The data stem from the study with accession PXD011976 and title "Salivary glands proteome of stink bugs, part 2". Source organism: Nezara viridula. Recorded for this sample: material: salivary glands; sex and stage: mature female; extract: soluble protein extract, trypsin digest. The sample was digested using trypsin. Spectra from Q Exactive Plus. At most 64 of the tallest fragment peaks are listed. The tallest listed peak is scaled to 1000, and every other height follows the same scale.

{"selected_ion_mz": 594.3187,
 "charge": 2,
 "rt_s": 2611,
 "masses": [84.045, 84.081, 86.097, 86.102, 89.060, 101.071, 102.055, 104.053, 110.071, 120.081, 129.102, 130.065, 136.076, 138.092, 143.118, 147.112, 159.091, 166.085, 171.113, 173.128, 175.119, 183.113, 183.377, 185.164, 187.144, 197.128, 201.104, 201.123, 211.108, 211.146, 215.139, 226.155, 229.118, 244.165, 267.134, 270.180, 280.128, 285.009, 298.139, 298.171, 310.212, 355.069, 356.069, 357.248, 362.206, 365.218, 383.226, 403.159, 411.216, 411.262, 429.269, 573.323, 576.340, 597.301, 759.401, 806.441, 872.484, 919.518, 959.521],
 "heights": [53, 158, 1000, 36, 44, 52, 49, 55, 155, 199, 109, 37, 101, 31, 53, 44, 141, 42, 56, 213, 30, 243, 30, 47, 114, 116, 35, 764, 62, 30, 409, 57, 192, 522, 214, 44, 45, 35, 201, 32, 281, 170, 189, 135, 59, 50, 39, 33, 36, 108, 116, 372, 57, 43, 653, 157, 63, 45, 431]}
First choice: EVSLWSELPK (confidence 99%)
Calculated mass: 1186.6234 Da
Mass error: -0.5 ppm
Explained intensity: 58%
Bonds covered: 7 of 9
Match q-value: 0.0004
Protein: Amidase domain-containing protein (NEZAVI_LOCUS15011, A0A9P0HTQ5)
Position in protein: 396-405
Species: Nezara viridula
Measured neutral mass: 1186.623 Da
Stretches of unproven order: E1-V2, S6-E7
Annotation: [(147.112, "y1+"), (244.165, "y2+"), (357.248, "y3+"), (573.323, "y5+"), (759.401, "y6+"), (872.484, "y7+"), (959.521, "y8+"), (229.118, "b2+"), (129.102, "y1-H2O+"), (226.155, "y2-H2O+"), (211.108, "b2-H2O+"), (298.139, "b3-H2O+"), (597.301, "b5-H2O+"), (102.055, "a1+"), (201.123, "a2+"), (211.146, "int(LP)"), (403.159, "int(WSE)"), (84.045, "imm E-H2O"), (84.081, "imm K-NH3"), (86.097, "imm L/I"), (159.091, "imm W")]